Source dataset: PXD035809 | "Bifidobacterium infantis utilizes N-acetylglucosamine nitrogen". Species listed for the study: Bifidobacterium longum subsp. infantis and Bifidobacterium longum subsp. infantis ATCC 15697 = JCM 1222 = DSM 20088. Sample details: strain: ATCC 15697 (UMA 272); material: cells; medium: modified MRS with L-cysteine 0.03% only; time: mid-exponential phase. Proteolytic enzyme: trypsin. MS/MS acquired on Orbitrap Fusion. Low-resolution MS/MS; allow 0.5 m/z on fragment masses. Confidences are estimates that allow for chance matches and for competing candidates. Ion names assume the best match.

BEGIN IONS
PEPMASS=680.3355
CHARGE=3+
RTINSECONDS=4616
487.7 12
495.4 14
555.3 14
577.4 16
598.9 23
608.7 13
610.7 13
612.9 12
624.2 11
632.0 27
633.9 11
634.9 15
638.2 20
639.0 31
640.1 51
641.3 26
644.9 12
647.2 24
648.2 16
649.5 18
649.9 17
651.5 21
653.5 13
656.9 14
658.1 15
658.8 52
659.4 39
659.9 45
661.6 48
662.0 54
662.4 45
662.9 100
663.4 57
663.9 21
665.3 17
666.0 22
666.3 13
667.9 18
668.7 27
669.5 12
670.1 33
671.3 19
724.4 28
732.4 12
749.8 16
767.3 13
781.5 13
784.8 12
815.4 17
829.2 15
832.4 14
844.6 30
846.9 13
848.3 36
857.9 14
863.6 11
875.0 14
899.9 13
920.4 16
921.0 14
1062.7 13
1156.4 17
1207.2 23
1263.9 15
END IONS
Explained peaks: y5 at 577.4, y6 +F at 724.4, y14²⁺ at 784.8, b7 at 641.3, b12²⁺ at 608.7, b13²⁺ +V at 658.8, b15²⁺ +FV at 781.5, b13-H2O²⁺ at 649.5, y17²⁺ or y8-H2O at 920.4
Ranked matches: {"AQAEAAVNAFQDVFVEAMK": "highly likely"}
Formula: C90H139N23O29S; Error: +0.8 ppm; Explained intensity: 13%; Species: Bifidobacterium longum; Observed mass: 2037.985 Da